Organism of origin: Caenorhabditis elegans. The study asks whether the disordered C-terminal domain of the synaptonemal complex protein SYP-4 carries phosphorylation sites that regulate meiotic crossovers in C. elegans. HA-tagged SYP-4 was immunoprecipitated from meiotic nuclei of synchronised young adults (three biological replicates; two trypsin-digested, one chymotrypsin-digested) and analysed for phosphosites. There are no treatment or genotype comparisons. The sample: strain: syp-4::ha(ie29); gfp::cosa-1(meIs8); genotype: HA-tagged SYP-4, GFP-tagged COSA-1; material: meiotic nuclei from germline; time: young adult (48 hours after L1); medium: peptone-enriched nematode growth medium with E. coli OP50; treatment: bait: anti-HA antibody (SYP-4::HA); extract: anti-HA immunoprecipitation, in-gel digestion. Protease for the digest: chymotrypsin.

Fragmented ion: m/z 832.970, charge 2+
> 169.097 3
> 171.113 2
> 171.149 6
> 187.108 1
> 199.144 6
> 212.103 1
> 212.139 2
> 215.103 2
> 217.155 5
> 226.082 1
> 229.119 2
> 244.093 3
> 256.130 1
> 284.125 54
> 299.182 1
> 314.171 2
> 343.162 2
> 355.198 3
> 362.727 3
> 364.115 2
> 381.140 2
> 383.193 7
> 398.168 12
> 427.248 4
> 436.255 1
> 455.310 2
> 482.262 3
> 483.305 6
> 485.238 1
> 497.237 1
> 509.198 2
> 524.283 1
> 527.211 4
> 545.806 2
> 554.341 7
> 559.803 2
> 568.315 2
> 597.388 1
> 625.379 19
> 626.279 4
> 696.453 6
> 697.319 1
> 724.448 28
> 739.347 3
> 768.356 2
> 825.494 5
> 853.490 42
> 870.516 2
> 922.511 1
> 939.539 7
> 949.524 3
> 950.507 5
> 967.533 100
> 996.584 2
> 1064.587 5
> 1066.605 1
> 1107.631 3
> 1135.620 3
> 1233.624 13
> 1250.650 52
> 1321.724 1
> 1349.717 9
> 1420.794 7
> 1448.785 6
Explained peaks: 217.155 [y2+], 299.182 [b3+], 483.305 [b5+], 554.341 [b6+], 625.379 [b7+], 724.448 [b8+], 362.727 [b8++], 853.490 [b9+], 427.248 [b9++], 967.533 [b10+], 1064.587 [b11+], 1135.620 [b12+], 568.315 [b12++], 1250.650 [b13+], 1349.717 [b14+], 1448.785 [b15+], 199.144 [y2-H2O+], 949.524 [b10-H2O+], 950.507 [b10-NH3+], 524.283 [b11-NH3++], 559.803 [b12-NH3++], 1233.624 [b13-NH3+], 455.310 [a5+], 597.388 [a7+], 696.453 [a8+], 825.494 [a9+], 939.539 [a10+], 1107.631 [a12+], 1321.724 [a14+], 1420.794 [a15+], 169.097 [PA internal], 171.113 [AV internal], 187.108 [DV-CO internal], 212.103 [NP internal], 215.103 [DV internal], 226.082 [EN-H2O internal], 229.119 [VE internal], 244.093 [EN internal], 284.125 [PAD internal], 314.171 [DVV internal], 343.162 [VEN internal], 383.193 [PADV internal], 398.168 [NPAD internal], 482.262 [PADVV internal]
Sequences that fit:
- AARAIAAVENPADVVVV [0.99]
Mods: none
Elemental formula: C73H125N21O23
Explained intensity: 91%
From protein: Small ribosomal subunit protein uS2 (rps-0, P46769)
Position in protein: 61-77
Species: Caenorhabditis elegans
Cleavage: one end was not made by the enzyme
Order taken from the database: A1-R3, A4-I5